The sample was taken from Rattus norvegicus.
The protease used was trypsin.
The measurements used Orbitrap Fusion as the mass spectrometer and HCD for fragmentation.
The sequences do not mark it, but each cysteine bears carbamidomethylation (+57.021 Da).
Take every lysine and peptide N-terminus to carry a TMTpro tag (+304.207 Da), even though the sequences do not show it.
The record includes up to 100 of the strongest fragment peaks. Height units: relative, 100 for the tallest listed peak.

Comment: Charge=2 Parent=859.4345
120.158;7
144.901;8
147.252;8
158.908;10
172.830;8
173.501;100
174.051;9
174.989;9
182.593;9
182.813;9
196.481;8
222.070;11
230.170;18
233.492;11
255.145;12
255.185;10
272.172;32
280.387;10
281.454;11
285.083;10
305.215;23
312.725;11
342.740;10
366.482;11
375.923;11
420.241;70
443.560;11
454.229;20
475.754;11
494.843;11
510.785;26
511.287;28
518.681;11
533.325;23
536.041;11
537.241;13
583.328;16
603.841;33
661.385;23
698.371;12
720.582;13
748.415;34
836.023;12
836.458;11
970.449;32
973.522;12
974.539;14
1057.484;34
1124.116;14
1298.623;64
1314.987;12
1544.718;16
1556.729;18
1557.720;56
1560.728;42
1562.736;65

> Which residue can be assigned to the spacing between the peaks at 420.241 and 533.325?
Gap 113.084: leucine or isoleucine (L/I), residue mass 113.084.

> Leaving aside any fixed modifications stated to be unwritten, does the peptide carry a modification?
Modifications to report: none.

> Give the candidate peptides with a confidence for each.
DLQSPQCGQQPR, high, 99%

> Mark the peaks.
255.145 → y2-NH3
272.172 → y2
305.215 → intact tag
420.241 → b1
533.325 → b2
661.385 → b3
748.415 → b4
970.449 → y8
973.522 → b6
1057.484 → y9
1298.623 → y11